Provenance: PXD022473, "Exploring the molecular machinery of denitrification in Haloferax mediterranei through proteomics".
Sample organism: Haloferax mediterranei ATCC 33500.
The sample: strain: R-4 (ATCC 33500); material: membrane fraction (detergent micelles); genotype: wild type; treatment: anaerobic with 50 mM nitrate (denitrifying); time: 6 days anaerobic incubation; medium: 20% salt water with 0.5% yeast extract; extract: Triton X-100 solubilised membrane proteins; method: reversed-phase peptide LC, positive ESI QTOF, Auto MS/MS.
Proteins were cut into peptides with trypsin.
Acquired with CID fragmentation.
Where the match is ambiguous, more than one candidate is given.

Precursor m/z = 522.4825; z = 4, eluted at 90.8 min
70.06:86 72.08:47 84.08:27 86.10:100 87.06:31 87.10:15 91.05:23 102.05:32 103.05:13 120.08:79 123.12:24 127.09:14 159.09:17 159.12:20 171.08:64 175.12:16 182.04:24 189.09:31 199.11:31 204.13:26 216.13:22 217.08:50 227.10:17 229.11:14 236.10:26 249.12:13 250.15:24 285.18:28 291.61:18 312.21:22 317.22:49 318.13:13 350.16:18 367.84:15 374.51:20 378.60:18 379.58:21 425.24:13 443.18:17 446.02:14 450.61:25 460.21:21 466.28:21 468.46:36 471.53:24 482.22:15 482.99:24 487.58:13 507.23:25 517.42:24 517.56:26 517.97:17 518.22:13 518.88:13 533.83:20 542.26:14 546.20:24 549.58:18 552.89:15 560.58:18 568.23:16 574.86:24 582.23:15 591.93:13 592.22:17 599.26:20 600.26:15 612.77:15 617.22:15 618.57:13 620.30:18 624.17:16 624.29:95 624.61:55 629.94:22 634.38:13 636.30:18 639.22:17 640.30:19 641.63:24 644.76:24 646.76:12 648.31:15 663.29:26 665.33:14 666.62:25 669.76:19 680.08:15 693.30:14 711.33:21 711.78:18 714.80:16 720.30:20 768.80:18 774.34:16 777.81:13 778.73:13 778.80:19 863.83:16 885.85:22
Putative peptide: unassigned